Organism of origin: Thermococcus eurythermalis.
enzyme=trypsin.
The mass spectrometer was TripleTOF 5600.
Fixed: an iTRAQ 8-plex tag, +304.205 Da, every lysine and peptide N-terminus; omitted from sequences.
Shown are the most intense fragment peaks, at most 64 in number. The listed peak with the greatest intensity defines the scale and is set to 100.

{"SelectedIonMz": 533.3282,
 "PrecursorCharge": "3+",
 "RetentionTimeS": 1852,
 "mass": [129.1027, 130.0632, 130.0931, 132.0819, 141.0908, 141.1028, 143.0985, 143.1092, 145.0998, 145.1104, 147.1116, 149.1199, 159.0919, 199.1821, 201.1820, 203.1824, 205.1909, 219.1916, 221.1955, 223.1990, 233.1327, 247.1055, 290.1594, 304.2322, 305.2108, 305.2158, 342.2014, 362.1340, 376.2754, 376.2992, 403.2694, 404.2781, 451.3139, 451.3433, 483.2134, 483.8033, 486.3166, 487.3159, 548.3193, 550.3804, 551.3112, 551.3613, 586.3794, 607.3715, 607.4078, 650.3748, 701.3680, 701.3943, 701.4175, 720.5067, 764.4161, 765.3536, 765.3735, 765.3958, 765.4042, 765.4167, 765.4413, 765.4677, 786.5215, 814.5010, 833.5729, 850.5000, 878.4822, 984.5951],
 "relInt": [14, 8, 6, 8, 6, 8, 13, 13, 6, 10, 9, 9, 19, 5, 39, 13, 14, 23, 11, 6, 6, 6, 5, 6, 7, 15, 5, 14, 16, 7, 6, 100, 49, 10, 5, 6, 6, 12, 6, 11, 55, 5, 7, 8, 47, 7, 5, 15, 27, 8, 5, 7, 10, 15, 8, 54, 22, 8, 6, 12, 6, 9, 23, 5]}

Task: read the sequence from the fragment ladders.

Converting the precursor at m/z 533.3282 (3+) to neutral mass gives 1596.963 Da.

y ions, from the C-terminus, starting at water plus a proton (19.018):
y1 451.3139: +432.2961 = K(+304.21)
y2 550.3804: +99.0665 = V
y3 607.4078: +57.0274 = G
y4 720.5067: +113.0989 = L/I
y5 833.5729: +113.0662 = L/I
MH+ - last y ion: 764.40 = an open gap

b series, read from the N-terminus, beginning at a proton (1.007):
b1 404.2781: +403.2708 = V with the terminal +304.21
b2 551.3112: +147.0331 = M(+15.99)
b3 650.3748: +99.0636 = V
b4 765.4167: +115.0419 = D
b5 878.4822: +113.0655 = L/I

The peptide in the match is VM[+15.9949]VDLIGVK, at 1596.973 Da by calculation. Note that the steps do not separate L from I.

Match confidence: firm
Interpreted peaks: [(451.31, "y(1)"), (550.38, "y(2)"), (607.41, "y(3)"), (720.51, "y(4)"), (833.57, "y(5)"), (404.28, "b(1)"), (551.31, "b(2)"), (650.37, "b(3)"), (765.42, "b(4)"), (878.48, "b(5)"), (487.32, "b(2)-64"), (586.38, "b(3)-64"), (701.42, "b(4)-64"), (814.50, "b(5)-64"), (984.60, "b(7)-64"), (376.28, "a(1)"), (850.50, "a(5)"), (247.11, "internal M[+15.9949]V"), (342.20, "internal DLI"), (362.13, "internal M[+15.9949]VD"), (305.21, "whole tag")]